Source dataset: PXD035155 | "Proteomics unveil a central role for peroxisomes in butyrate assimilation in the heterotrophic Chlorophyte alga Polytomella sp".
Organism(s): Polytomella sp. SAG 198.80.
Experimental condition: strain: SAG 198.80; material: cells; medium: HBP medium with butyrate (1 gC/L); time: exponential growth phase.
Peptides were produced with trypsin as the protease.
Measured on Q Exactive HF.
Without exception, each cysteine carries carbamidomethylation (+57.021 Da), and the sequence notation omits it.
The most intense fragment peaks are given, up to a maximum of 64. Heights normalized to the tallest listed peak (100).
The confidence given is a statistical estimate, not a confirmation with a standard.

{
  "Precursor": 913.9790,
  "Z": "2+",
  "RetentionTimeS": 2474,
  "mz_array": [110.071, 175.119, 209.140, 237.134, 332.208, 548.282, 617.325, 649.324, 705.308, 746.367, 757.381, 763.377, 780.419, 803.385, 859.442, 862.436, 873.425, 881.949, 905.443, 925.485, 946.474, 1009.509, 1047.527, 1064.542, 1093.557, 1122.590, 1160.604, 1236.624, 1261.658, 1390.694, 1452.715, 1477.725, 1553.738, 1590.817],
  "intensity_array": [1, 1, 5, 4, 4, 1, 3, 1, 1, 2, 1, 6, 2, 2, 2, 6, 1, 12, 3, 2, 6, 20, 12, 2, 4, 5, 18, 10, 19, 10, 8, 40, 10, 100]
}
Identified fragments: 175.119 [y1 +R]; 617.325 [y5]; 746.367 [y6 +E]; 859.442 [y7 +I]; 946.474 [y8 +S]; 1047.527 [y9 +T]; 1160.604 [y10 +L]; 1261.658 [y11 +T]; 1390.694 [y12 +E]; 1477.725 [y13 +S]; 1590.817 [y14 +L]; 237.134 [b2 +HV]; 780.419 [b7]; 332.208 [b3-H2O]; 548.282 [b5-H2O]; 649.324 [b6-H2O]; 209.140 [a2]; 110.071 [imm(H)]
Call: HVLSETLTSIEELEAR [near certain, 99%]
Precursor error: +0.7 ppm
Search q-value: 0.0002
From protein: oligopeptidase A (PPAR00522_LOCUS4570, A0A7S0UST3)
Residues: 110-125
Order not shown by the fragments: H1-V2, E12-A15